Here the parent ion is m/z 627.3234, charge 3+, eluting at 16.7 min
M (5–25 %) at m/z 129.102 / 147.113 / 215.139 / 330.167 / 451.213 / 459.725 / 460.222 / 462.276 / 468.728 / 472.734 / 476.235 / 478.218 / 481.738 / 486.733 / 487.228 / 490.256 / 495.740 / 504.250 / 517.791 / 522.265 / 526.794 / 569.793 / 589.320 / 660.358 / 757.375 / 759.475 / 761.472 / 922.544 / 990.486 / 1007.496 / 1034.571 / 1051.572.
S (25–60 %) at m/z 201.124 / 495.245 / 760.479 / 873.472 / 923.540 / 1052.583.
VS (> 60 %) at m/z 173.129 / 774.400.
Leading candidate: EIKHAENNAVNAIEEAK (confidence 0.90)
Calculated monoisotopic mass: 1878.9436 Da; Intensity explained: 50%; Cleavages seen: 7 of 16; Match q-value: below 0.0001; Protein match: A1A0 ATPase, subunit H (atpH, Q6LYF3); Residues: 9-25; Species: Methanococcus maripaludis; Order not shown by the fragments: E1-N8, E14-A16
Ions assigned: 129.10 y1-H2O, 147.11 y1, 201.12 y2-NH3, 215.14 a2, 330.17 y3-NH3, 459.73 b8-H2O++, 460.22 b8-NH3++, 468.73 b8++, 476.24 y4, 495.25 b9-H2O++, 495.74 b9-NH3++, 504.25 b9++, 589.32 y5, 660.36 y6, 757.38 y7-NH3, 774.40 y7, 873.47 y8, 1007.50 b9

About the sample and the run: Species listed for the study: Nitratidesulfovibrio vulgaris str. Hildenborough and Methanococcus maripaludis S2. Conditions of this sample: treatment: monoculture; material: whole cells; medium: CCMA medium, anaerobic, 37 °C; time: stationary phase. Enzyme used for proteolysis: trypsin. Spectra from Orbitrap Exploris 480, fragmentation method HCD.